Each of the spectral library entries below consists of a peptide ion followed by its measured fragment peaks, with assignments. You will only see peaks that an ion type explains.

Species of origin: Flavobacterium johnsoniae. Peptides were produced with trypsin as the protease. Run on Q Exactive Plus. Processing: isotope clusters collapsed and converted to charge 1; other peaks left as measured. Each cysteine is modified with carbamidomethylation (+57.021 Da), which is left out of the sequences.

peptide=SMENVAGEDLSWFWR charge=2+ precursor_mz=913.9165
[159.091,6] <imm W>
[175.118,8] <y1>
[191.084,10] <a2>
[214.117,2] <internal-NV>
[216.098,2] <internal-EN-CO>
[219.079,10] <b2>
[226.082,3] <internal-EN-H2O>
[244.092,7] <internal-EN>
[285.154,2] <internal-NVA>
[330.113,2] <b3-H2O>
[348.122,5] <b3>
[361.197,5] <y2>
[462.163,9] <b4>
[508.266,5] <y3>
[533.241,5] <a5>
[544.208,4] <b5-NH3>
[561.233,8] <b5>
[615.241,2] <b6-NH3>
[694.338,3] <y4>
[781.373,5] <y5>
[894.465,16] <y6>
[1009.490,6] <y7>
[1138.535,4] <y8>
[1195.548,53] <y9>
[1266.590,100] <y10>
[1365.666,10] <y11>
[1479.698,5] <y12>
ID confidence: very likely